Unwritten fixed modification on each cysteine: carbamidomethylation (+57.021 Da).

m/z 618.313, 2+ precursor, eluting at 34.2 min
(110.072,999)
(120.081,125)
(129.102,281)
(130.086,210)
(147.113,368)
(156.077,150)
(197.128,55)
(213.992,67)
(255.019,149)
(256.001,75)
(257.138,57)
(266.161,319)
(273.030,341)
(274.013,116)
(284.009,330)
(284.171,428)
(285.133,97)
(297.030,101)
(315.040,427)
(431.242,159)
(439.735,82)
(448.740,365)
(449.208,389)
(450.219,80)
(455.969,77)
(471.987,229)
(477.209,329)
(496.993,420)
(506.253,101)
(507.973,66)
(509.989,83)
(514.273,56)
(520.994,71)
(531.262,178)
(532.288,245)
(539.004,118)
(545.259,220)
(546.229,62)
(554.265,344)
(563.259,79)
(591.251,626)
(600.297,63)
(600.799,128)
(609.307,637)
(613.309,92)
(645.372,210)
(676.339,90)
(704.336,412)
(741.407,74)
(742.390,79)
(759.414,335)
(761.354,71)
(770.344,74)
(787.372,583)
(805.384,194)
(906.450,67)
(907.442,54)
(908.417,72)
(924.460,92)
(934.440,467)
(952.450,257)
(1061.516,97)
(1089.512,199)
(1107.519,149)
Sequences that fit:
1. (-17.03)-QLDHNLTFHK (prob. 99%)
Elemental formula: C56H82N16O16; Calculated monoisotopic mass: 1234.6095 Da; Protein's organism: Homo sapiens; Residues whose order the peaks leave open: Q1-L2
Ion assignments: {"y1": 147.113, "y2": 284.171, "y3": 431.242, "y4": 532.288, "y5": 645.372, "y6": 759.414, "y7++": 448.740, "y8++": 506.253, "b4": 477.209, "b5": 591.251, "b6": 704.336, "b7": 805.384, "b8": 952.450, "b9": 1089.512, "b9++": 545.259, "y1-H2O": 129.102, "y1-NH3": 130.086, "y2-H2O": 266.161, "y4-H2O": 514.273, "y6-H2O": 741.407, "y6-NH3": 742.390, "y7-H2O++": 439.735, "b7-H2O": 787.372, "b8-H2O": 934.440, "a2": 197.128, "a5": 563.259, "a6": 676.339, "a8": 924.460, "a9": 1061.516, "parent-H2O++": 609.307, "internal-FH-CO": 257.138, "internal-FH": 285.133, "imm. H": 110.072, "imm. F": 120.081}

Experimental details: The specimen is from Homo sapiens. Digested with trypsin. Fragmentation used: HCD.